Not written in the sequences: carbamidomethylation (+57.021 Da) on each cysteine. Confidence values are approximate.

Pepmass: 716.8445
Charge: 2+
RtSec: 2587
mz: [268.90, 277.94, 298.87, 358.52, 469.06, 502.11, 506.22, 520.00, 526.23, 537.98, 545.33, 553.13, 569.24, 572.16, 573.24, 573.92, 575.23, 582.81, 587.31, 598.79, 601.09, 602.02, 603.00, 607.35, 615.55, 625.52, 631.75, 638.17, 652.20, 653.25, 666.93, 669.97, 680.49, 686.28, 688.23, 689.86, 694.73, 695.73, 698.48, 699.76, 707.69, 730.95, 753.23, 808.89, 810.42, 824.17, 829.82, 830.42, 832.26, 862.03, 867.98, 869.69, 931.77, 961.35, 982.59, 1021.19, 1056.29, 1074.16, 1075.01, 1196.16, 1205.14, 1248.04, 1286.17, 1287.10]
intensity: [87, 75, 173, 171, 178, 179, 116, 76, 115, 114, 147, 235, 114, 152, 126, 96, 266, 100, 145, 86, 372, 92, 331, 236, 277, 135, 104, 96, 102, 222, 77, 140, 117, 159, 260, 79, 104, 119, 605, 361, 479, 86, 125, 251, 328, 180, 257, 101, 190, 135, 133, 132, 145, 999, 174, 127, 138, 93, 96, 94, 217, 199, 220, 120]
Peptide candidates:
1. INMIMQTCFFK (0.99)
Modifications: only the fixed ones
Calculated monoisotopic mass: 1431.6713 Da
Error: +2.2 ppm
Cleavages seen: 4 of 10
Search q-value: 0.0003
Source protein: Pyruvate flavodoxin/ferredoxin oxidoreductase domain protein (Amuc_0799, B2UQ98)
Protein positions: 571-581
Organism: Akkermansia muciniphila
Precursor neutral mass: 1431.674 Da
Peak labels: 601.09 y4, 830.42 y6, 961.35 y7, 1074.16 y8, 603.00 b5, 832.26 b7, 1056.29 y8-H2O, 707.69 parent-H2O^2, 602.02 y4 M+1

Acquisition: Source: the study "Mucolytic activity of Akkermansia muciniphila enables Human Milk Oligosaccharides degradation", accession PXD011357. The sample comes from Akkermansia muciniphila ATCC BAA-835. Sample details: strain: Muc T (ATCC BAA-835); material: cells; genotype: wild type; medium: basal medium with 0.5% purified mucin; time: 15 h. Digested with trypsin. Precursors were fragmented using CID; instrument: LTQ Orbitrap. Fragment tolerance: 0.5 m/z.